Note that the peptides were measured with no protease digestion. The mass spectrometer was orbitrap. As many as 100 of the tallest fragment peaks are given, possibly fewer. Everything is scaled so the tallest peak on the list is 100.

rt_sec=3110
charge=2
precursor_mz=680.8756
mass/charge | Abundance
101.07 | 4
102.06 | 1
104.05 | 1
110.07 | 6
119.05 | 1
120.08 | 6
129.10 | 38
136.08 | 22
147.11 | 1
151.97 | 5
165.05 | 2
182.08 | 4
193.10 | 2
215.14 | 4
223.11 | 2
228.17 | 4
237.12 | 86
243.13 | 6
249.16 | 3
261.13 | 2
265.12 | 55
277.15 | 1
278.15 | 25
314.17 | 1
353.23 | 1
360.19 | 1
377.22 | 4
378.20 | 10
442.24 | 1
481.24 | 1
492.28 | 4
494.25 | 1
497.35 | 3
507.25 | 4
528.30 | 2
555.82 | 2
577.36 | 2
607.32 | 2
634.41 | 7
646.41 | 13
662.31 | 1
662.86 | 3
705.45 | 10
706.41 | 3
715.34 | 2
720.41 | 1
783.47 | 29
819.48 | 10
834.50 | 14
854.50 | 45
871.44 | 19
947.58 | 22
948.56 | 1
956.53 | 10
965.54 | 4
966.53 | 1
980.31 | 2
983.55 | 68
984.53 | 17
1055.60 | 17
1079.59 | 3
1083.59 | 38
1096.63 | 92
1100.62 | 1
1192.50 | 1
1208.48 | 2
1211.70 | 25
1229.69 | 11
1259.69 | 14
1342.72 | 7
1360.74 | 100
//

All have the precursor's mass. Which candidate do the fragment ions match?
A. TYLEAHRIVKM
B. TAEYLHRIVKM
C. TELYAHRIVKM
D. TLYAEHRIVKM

Candidate A. Matched b and y ions by option: 17 for A, 10 for B, 12 for C and 14 for D.

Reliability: firm, 99%
Ion assignments:
| m/z | ion |
|---|---|
| 102.06 | immonium E |
| 104.05 | immonium M |
| 110.07 | immonium H |
| 136.08 | immonium Y |
| 215.14 | LE-28 internal |
| 228.17 | VK internal |
| 237.12 | a2 |
| 243.13 | LE internal |
| 249.16 | YL-28 internal |
| 261.13 | y2-17 |
| 265.12 | b2 |
| 277.15 | YL internal |
| 278.15 | y2 |
| 314.17 | LEA internal |
| 360.19 | b3-18 |
| 377.22 | y3 |
| 378.20 | b3 |
| 492.28 | y8^2+ |
| 494.25 | EAHR internal |
| 497.35 | RIVK internal |
| 507.25 | b4 |
| 646.41 | y5 |
| 715.34 | b6 |
| 783.47 | y6 |
| 854.50 | y7 |
| 871.44 | b7 |
| 956.53 | a8 |
| 983.55 | y8 |
| 984.53 | b8 |
| 1055.60 | a9 |
| 1079.59 | y9-17 |
| 1083.59 | b9 |
| 1096.63 | y9 |
| 1211.70 | b10 |
| 1259.69 | y10 |
| 1360.74 | precursor |